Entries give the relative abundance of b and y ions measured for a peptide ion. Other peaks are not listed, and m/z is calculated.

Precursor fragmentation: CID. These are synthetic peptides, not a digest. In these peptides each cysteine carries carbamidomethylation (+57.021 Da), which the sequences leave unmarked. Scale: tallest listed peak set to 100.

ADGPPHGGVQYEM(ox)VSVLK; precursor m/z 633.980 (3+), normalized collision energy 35
```text
mz:187.071 int:2 (b2)
mz:244.093 int:1 (b3)
mz:260.197 int:10 (y2)
mz:273.186 int:1 (y5^2)
mz:288.132 int:1 (b6^2)
mz:316.643 int:1 (b7^2)
mz:341.146 int:1 (b4)
mz:346.704 int:2 (y6^2)
mz:359.265 int:9 (y3)
mz:394.688 int:8 (b9^2)
mz:411.225 int:4 (y7^2)
mz:438.198 int:1 (b5)
mz:446.297 int:26 (y4)
mz:458.717 int:25 (b10^2)
mz:492.757 int:36 (y8^2)
mz:540.249 int:17 (b11^2)
mz:545.366 int:18 (y5)
mz:556.786 int:19 (y9^2)
mz:575.257 int:4 (b6)
mz:604.770 int:24 (b12^2)
mz:606.321 int:8 (y10^2)
mz:663.342 int:4 (y12^2)
mz:678.288 int:13 (b13^2)
mz:689.300 int:2 (b8)
mz:692.401 int:33 (y6)
mz:727.822 int:17 (b14^2)
mz:731.872 int:4 (y13^2)
mz:771.338 int:15 (b15^2)
mz:780.398 int:8 (y14^2)
mz:788.369 int:15 (b9)
mz:820.872 int:9 (b16^2)
mz:821.444 int:41 (y7)
mz:828.924 int:12 (y15^2)
mz:857.435 int:100 (y16^2)
mz:877.414 int:24 (b17^2)
mz:914.949 int:12 (y17^2)
mz:916.427 int:16 (b10)
mz:984.507 int:46 (y8)
mz:1079.490 int:3 (b11)
mz:1112.566 int:2 (y9)
mz:1208.533 int:1 (b12)
mz:1211.634 int:1 (y10)
mz:1268.656 int:1 (y11)
mz:1355.568 int:1 (b13)
mz:1454.637 int:1 (b14)
```

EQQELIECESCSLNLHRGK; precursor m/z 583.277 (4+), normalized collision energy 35
```text
mz:166.436 int:1 (y4^3)
mz:204.131 int:1 (y5^3)
mz:204.134 int:1 (y2)
mz:242.145 int:1 (y6^3)
mz:249.151 int:1 (y4^2)
mz:258.108 int:3 (b2)
mz:279.840 int:1 (y7^3)
mz:305.693 int:1 (y5^2)
mz:308.851 int:1 (y8^3)
mz:360.235 int:1 (y3)
mz:362.194 int:3 (y9^3)
mz:362.714 int:1 (y6^2)
mz:386.167 int:1 (b3)
mz:391.205 int:2 (y10^3)
mz:419.256 int:4 (y7^2)
mz:434.219 int:2 (y11^3)
mz:462.772 int:5 (y8^2)
mz:487.563 int:32 (y12^3)
mz:497.294 int:15 (y4)
mz:515.210 int:7 (b4)
mz:530.577 int:49 (y13^3)
mz:542.788 int:9 (y9^2)
mz:568.271 int:60 (y14^3)
mz:605.966 int:18 (y15^3)
mz:610.378 int:16 (y5)
mz:628.294 int:33 (b5)
mz:648.980 int:18 (y16^3)
mz:650.825 int:40 (y11^2)
mz:691.667 int:50 (y17^3)
mz:709.658 int:3 (b17^3)
mz:724.421 int:9 (y6)
mz:730.840 int:90 (y12^2)
mz:734.353 int:3 (y18^3)
mz:741.378 int:23 (b6)
mz:795.362 int:100 (y13^2)
mz:837.505 int:1 (y7)
mz:870.420 int:7 (b7)
mz:908.446 int:1 (y15^2)
mz:924.537 int:1 (y8)
mz:972.967 int:1 (y16^2)
mz:1030.451 int:1 (b8)
mz:1036.996 int:1 (y17^2)
mz:1063.983 int:1 (b17^2)
mz:1159.494 int:1 (b9)
mz:1171.600 int:1 (y10)
mz:1246.526 int:1 (b10)
```

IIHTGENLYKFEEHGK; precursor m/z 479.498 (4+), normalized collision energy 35
```text
mz:147.113 int:1 (y1)
mz:171.100 int:1 (y3^2)
mz:204.134 int:1 (y2)
mz:227.175 int:15 (b2)
mz:233.145 int:1 (b4^2)
mz:235.622 int:4 (y4^2)
mz:249.454 int:2 (y6^3)
mz:292.152 int:2 (y7^3)
mz:300.143 int:1 (y5^2)
mz:326.177 int:3 (b6^2)
mz:341.193 int:4 (y3)
mz:346.507 int:4 (y8^3)
mz:364.234 int:9 (b3)
mz:373.677 int:10 (y6^2)
mz:383.198 int:7 (b7^2)
mz:384.201 int:6 (y9^3)
mz:422.216 int:15 (y10^3)
mz:437.725 int:5 (y7^2)
mz:439.571 int:9 (b11^3)
mz:439.740 int:9 (b8^2)
mz:465.230 int:5 (y11^3)
mz:465.282 int:5 (b4)
mz:517.919 int:22 (y13^3)
mz:519.256 int:74 (y8^2)
mz:521.272 int:5 (b9^2)
mz:522.303 int:2 (b5)
mz:525.600 int:1 (b13^3)
mz:563.606 int:100 (y14^3)
mz:571.286 int:4 (b14^3)
mz:575.798 int:21 (y9^2)
mz:585.319 int:1 (b10^2)
mz:590.293 int:5 (b15^3)
mz:599.278 int:3 (y5)
mz:601.300 int:31 (y15^3)
mz:632.820 int:20 (y10^2)
mz:651.346 int:8 (b6)
mz:697.341 int:2 (y11^2)
mz:723.375 int:8 (b12^2)
mz:725.852 int:5 (y12^2)
mz:746.347 int:8 (y6)
mz:765.389 int:10 (b7)
mz:776.376 int:6 (y13^2)
mz:787.896 int:1 (b13^2)
mz:874.442 int:1 (y7)
mz:878.473 int:2 (b8)
mz:901.447 int:1 (y15^2)
mz:1041.536 int:1 (b9)
mz:1150.589 int:1 (y9)
```

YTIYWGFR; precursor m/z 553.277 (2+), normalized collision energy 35
```text
mz:175.119 int:1 (y1)
mz:265.118 int:27 (b2)
mz:283.148 int:1 (y4^2)
mz:322.187 int:6 (y2)
mz:364.679 int:1 (y5^2)
mz:378.202 int:6 (b3)
mz:379.209 int:31 (y3)
mz:421.221 int:11 (y6^2)
mz:471.745 int:2 (y7^2)
mz:541.266 int:12 (b4)
mz:565.288 int:41 (y4)
mz:727.345 int:8 (b5)
mz:728.352 int:82 (y5)
mz:784.366 int:3 (b6)
mz:841.436 int:100 (y6)
mz:931.435 int:2 (b7)
mz:942.483 int:8 (y7)
```

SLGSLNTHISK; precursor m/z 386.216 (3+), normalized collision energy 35
```text
mz:147.113 int:1 (y1)
mz:174.118 int:2 (y3^2)
mz:201.123 int:10 (b2)
mz:234.145 int:1 (y2)
mz:258.145 int:1 (b3)
mz:293.171 int:1 (y5^2)
mz:345.177 int:1 (b4)
mz:347.229 int:1 (y3)
mz:350.193 int:1 (y6^2)
mz:405.709 int:1 (b8^2)
mz:406.735 int:2 (y7^2)
mz:450.251 int:2 (y8^2)
mz:458.261 int:1 (b5)
mz:462.251 int:1 (b9^2)
mz:478.762 int:100 (y9^2)
mz:484.288 int:1 (y4)
mz:505.767 int:1 (b10^2)
mz:535.304 int:1 (y10^2)
mz:572.304 int:1 (b6)
mz:585.336 int:1 (y5)
mz:673.352 int:1 (b7)
mz:699.378 int:1 (y6)
mz:810.410 int:1 (b8)
mz:812.462 int:1 (y7)
mz:923.495 int:1 (b9)
```

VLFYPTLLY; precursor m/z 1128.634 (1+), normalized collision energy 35
```text
mz:360.228 int:1 (b3)
mz:408.249 int:1 (y3)
mz:509.297 int:2 (y4)
mz:523.292 int:5 (b4)
mz:606.350 int:54 (y5)
mz:620.344 int:1 (b5)
mz:721.392 int:11 (b6)
mz:769.413 int:24 (y6)
mz:834.476 int:79 (b7)
mz:916.482 int:10 (y7)
mz:947.560 int:100 (b8)
mz:1029.566 int:1 (y8)
```

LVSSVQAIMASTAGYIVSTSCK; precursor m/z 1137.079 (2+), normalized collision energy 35
```text
mz:387.224 int:1 (b4)
mz:394.175 int:6 (y3)
mz:486.292 int:2 (b5)
mz:495.223 int:5 (y4)
mz:582.255 int:28 (y5)
mz:593.792 int:1 (y11^2)
mz:614.351 int:3 (b6)
mz:681.324 int:30 (y6)
mz:685.388 int:3 (b7)
mz:738.347 int:1 (y14^2)
mz:794.408 int:31 (y7)
mz:794.889 int:31 (y15^2)
mz:798.472 int:11 (b8)
mz:830.408 int:3 (y16^2)
mz:894.437 int:6 (y17^2)
mz:929.512 int:7 (b9)
mz:957.471 int:24 (y8)
mz:1000.550 int:21 (b10)
mz:1014.492 int:100 (y9)
mz:1031.003 int:1 (y20^2)
mz:1080.537 int:1 (y21^2)
mz:1085.530 int:48 (y10)
mz:1087.582 int:18 (b11)
mz:1186.577 int:34 (y11)
mz:1188.629 int:2 (b12)
mz:1259.666 int:15 (b13)
mz:1273.609 int:68 (y12)
mz:1316.688 int:10 (b14)
mz:1344.646 int:49 (y13)
mz:1475.687 int:71 (y14)
mz:1479.751 int:21 (b15)
mz:1588.771 int:15 (y15)
mz:1592.835 int:20 (b16)
mz:1659.808 int:15 (y16)
mz:1691.904 int:25 (b17)
mz:1778.936 int:10 (b18)
mz:1787.867 int:13 (y17)
mz:1879.983 int:2 (b19)
mz:1886.935 int:1 (y18)
mz:1967.015 int:1 (b20)
mz:1973.967 int:1 (y19)
```

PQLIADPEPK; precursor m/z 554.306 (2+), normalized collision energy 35
```text
mz:226.119 int:18 (b2)
mz:244.166 int:16 (y2)
mz:293.148 int:1 (y5^2)
mz:339.203 int:14 (b3)
mz:373.208 int:1 (y3)
mz:385.208 int:1 (y7^2)
mz:441.750 int:1 (y8^2)
mz:452.287 int:10 (b4)
mz:470.261 int:100 (y4)
mz:523.324 int:4 (b5)
mz:585.288 int:4 (y5)
mz:638.351 int:84 (b6)
mz:656.325 int:12 (y6)
mz:735.404 int:1 (b7)
mz:769.409 int:16 (y7)
mz:864.446 int:10 (b8)
mz:882.493 int:30 (y8)
mz:961.499 int:1 (b9)
mz:1010.552 int:1 (y9)
```

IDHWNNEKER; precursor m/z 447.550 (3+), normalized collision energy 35
```text
mz:175.119 int:18 (y1)
mz:216.632 int:2 (y3^2)
mz:229.118 int:9 (b2)
mz:281.153 int:4 (y4^2)
mz:304.162 int:11 (y2)
mz:333.653 int:1 (b5^2)
mz:338.175 int:4 (y5^2)
mz:366.177 int:27 (b3)
mz:390.675 int:1 (b6^2)
mz:395.196 int:14 (y6^2)
mz:432.257 int:21 (y3)
mz:455.196 int:1 (b7^2)
mz:488.236 int:77 (y7^2)
mz:519.244 int:1 (b8^2)
mz:552.257 int:5 (b4)
mz:556.765 int:100 (y8^2)
mz:561.299 int:5 (y4)
mz:583.765 int:25 (b9^2)
mz:614.279 int:66 (y9^2)
mz:666.299 int:3 (b5)
mz:675.342 int:2 (y5)
mz:780.342 int:3 (b6)
mz:789.385 int:3 (y6)
mz:909.385 int:3 (b7)
mz:975.464 int:2 (y7)
mz:1037.480 int:1 (b8)
```

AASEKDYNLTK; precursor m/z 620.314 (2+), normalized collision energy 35
```text
mz:230.114 int:6 (b3)
mz:244.129 int:1 (b5^2)
mz:248.160 int:13 (y2)
mz:359.156 int:4 (b4)
mz:361.245 int:5 (y3)
mz:440.196 int:1 (b8^2)
mz:441.240 int:6 (y7^2)
mz:475.287 int:7 (y4)
mz:487.251 int:5 (b5)
mz:496.738 int:11 (b9^2)
mz:505.761 int:4 (y8^2)
mz:547.262 int:6 (b10^2)
mz:549.277 int:100 (y9^2)
mz:584.796 int:18 (y10^2)
mz:602.278 int:43 (b6)
mz:638.351 int:33 (y5)
mz:753.378 int:46 (y6)
mz:765.341 int:5 (b7)
mz:879.384 int:10 (b8)
mz:881.473 int:30 (y7)
mz:992.468 int:21 (b9)
mz:1010.515 int:10 (y8)
mz:1093.516 int:13 (b10)
mz:1097.547 int:13 (y9)
mz:1168.584 int:1 (y10)
```

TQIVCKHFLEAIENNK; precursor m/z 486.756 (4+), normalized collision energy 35
```text
mz:147.113 int:1 (y1)
mz:188.103 int:1 (y3^2)
mz:230.114 int:3 (b2)
mz:252.624 int:1 (y4^2)
mz:261.156 int:1 (y2)
mz:309.166 int:7 (y5^2)
mz:343.198 int:1 (b3)
mz:344.685 int:1 (y6^2)
mz:365.699 int:1 (b6^2)
mz:375.199 int:7 (y3)
mz:376.539 int:2 (b9^3)
mz:405.544 int:1 (y10^3)
mz:409.206 int:1 (y7^2)
mz:419.553 int:4 (b10^3)
mz:434.229 int:3 (b7^2)
mz:442.266 int:1 (b4)
mz:443.232 int:14 (b11^3)
mz:480.927 int:1 (b12^3)
mz:504.241 int:41 (y4)
mz:507.763 int:1 (b8^2)
mz:534.608 int:1 (y13^3)
mz:539.282 int:1 (y9^2)
mz:561.956 int:1 (b14^3)
mz:564.305 int:3 (b9^2)
mz:602.297 int:1 (b5)
mz:607.812 int:1 (y10^2)
mz:614.989 int:1 (y15^3)
mz:617.325 int:5 (y5)
mz:628.826 int:8 (b10^2)
mz:664.345 int:100 (b11^2)
mz:671.859 int:1 (y11^2)
mz:688.362 int:1 (y6)
mz:720.887 int:12 (b12^2)
mz:730.392 int:1 (b6)
mz:751.875 int:1 (y12^2)
mz:785.408 int:1 (b13^2)
mz:801.409 int:1 (y13^2)
mz:817.405 int:1 (y7)
mz:842.430 int:1 (b14^2)
mz:867.451 int:1 (b7)
mz:921.980 int:1 (y15^2)
mz:930.489 int:1 (y8)
mz:1127.603 int:1 (b9)
```

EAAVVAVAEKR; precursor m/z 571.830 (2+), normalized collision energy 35
```text
mz:175.119 int:7 (y1)
mz:201.087 int:5 (b2)
mz:272.124 int:19 (b3)
mz:301.685 int:1 (y5^2)
mz:303.214 int:43 (y2)
mz:337.203 int:2 (y6^2)
mz:371.193 int:22 (b4)
mz:386.737 int:8 (y7^2)
mz:432.257 int:11 (y3)
mz:436.272 int:21 (y8^2)
mz:470.261 int:12 (b5)
mz:471.790 int:38 (y9^2)
mz:503.294 int:39 (y4)
mz:507.309 int:11 (y10^2)
mz:541.298 int:19 (b6)
mz:602.362 int:40 (y5)
mz:640.366 int:9 (b7)
mz:673.399 int:94 (y6)
mz:711.404 int:7 (b8)
mz:772.468 int:100 (y7)
mz:840.446 int:17 (b9)
mz:871.536 int:13 (y8)
mz:942.573 int:27 (y9)
mz:968.541 int:2 (b10)
mz:1013.610 int:1 (y10)
```

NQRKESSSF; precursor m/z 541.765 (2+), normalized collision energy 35
```text
mz:166.086 int:23 (y1)
mz:243.109 int:9 (b2)
mz:253.118 int:22 (y2)
mz:264.156 int:1 (b4^2)
mz:328.677 int:6 (b5^2)
mz:340.150 int:6 (y3)
mz:342.664 int:4 (y6^2)
mz:372.193 int:9 (b6^2)
mz:399.210 int:19 (b3)
mz:415.709 int:20 (b7^2)
mz:420.714 int:3 (y7^2)
mz:427.182 int:14 (y4)
mz:459.225 int:100 (b8^2)
mz:484.743 int:13 (y8^2)
mz:527.305 int:32 (b4)
mz:556.225 int:2 (y5)
mz:656.347 int:29 (b5)
mz:684.320 int:10 (y6)
mz:743.379 int:16 (b6)
mz:830.411 int:11 (b7)
mz:840.421 int:11 (y7)
mz:917.444 int:16 (b8)
mz:968.480 int:1 (y8)
```

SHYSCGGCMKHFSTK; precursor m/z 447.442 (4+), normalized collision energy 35
```text
mz:147.113 int:4 (y1)
mz:168.100 int:1 (y3^2)
mz:207.111 int:4 (y5^3)
mz:225.098 int:24 (b2)
mz:238.100 int:1 (b4^2)
mz:241.634 int:3 (y4^2)
mz:248.160 int:4 (y2)
mz:249.810 int:1 (y6^3)
mz:293.490 int:1 (y7^3)
mz:310.164 int:3 (y5^2)
mz:318.116 int:3 (b5^2)
mz:335.193 int:9 (y3)
mz:346.626 int:7 (b6^2)
mz:346.833 int:7 (y8^3)
mz:365.841 int:3 (y9^3)
mz:374.211 int:5 (y6^2)
mz:375.137 int:4 (b7^2)
mz:384.848 int:14 (y10^3)
mz:388.162 int:9 (b3)
mz:390.149 int:2 (b10^3)
mz:435.836 int:21 (b11^3)
mz:438.191 int:75 (y11^3)
mz:439.731 int:6 (y7^2)
mz:455.153 int:4 (b8^2)
mz:467.202 int:10 (y12^3)
mz:475.194 int:13 (b4)
mz:482.261 int:11 (y4)
mz:484.858 int:4 (b12^3)
mz:513.869 int:6 (b13^3)
mz:519.747 int:13 (y8^2)
mz:521.556 int:68 (y13^3)
mz:548.257 int:34 (y9^2)
mz:576.768 int:100 (y10^2)
mz:584.720 int:1 (b10^2)
mz:619.320 int:7 (y5)
mz:635.224 int:3 (b5)
mz:653.250 int:5 (b11^2)
mz:656.783 int:19 (y11^2)
mz:692.246 int:2 (b6)
mz:700.299 int:10 (y12^2)
mz:726.784 int:1 (b12^2)
mz:747.415 int:2 (y6)
mz:749.267 int:1 (b7)
mz:770.300 int:1 (b13^2)
mz:878.455 int:1 (y7)
mz:909.298 int:1 (b8)
mz:1038.486 int:1 (y8)
mz:1040.338 int:1 (b9)
```